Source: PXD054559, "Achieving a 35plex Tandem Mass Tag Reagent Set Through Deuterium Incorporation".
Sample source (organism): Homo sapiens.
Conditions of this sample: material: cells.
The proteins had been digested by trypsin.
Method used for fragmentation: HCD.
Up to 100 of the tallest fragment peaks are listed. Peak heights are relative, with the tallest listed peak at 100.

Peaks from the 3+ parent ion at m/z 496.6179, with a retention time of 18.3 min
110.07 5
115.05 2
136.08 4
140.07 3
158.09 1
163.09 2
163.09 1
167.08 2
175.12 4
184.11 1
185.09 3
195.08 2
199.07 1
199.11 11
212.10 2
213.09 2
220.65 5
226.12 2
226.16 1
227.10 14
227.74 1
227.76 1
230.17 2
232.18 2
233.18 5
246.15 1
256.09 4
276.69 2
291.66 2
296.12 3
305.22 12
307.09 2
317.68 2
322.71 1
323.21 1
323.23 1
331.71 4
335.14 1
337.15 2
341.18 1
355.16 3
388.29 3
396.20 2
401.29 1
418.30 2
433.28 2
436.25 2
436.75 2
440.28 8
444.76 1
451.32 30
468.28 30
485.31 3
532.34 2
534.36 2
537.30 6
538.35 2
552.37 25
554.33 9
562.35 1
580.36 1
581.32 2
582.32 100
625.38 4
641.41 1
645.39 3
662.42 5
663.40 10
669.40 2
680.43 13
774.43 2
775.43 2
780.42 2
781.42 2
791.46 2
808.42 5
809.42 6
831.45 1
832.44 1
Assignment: [TMTpro]-YNPEQTK[TMTpro]
Estimated probability: 0.85
Also possible: other (prob. 0.15)
PTMs: a TMTpro tag on the N-terminus and a TMTpro tag on K7
Error: +2.8 ppm
Intensity explained: 71%
Bond coverage: 5 of 6
From protein: 1-acyl-sn-glycerol-3-phosphate acyltransferase epsilon (AGPAT5, Q9NUQ2)
Protein's organism: Homo sapiens
Measured neutral mass: 1486.832 Da
Order taken from the database: P3-E4
Annotation: 451.32 (y1), 226.16 (y1^2), 552.37 (y2), 276.69 (y2^2), 680.43 (y3), 468.28 (b1), 582.32 (b2), 808.42 (b4), 534.36 (y2-18), 662.42 (y3-18), 663.40 (y3-17), 331.71 (y3-18^2), 791.46 (y4-18), 444.76 (y5-18^2), 440.28 (a1), 554.33 (a2), 780.42 (a4), 184.11 (int NP-28), 199.11 (int PE-28), 212.10 (int NP), 227.10 (int PE), 337.15 (int PEQ-18), 355.16 (int PEQ), 136.08 (Imm-Y), 305.22 (whole tag)